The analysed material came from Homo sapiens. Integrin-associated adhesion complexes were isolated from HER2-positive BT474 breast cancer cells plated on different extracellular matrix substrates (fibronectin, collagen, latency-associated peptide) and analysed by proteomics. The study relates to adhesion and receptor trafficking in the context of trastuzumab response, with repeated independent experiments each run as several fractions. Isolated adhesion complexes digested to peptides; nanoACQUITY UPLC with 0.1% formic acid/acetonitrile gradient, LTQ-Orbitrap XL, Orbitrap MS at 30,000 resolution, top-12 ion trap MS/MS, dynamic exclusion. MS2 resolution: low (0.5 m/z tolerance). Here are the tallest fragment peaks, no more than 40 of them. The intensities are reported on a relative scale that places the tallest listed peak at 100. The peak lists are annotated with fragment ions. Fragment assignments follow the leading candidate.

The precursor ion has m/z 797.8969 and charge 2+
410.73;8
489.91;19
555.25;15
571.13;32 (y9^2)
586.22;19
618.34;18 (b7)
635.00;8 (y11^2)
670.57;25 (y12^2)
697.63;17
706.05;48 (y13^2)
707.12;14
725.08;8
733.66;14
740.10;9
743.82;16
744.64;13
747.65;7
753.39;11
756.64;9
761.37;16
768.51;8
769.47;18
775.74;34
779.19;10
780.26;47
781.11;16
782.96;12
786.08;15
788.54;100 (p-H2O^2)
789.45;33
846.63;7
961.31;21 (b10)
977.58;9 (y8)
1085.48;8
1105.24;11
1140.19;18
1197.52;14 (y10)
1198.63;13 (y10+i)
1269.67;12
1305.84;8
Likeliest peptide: ALAAAGYDVEK[+15.9949]NNSR 99%
Modified residues: oxidation on K11 | Elemental formula: C66H107N21O25 | Calculated mass: 1593.7747 Da | Bond coverage: 7 of 14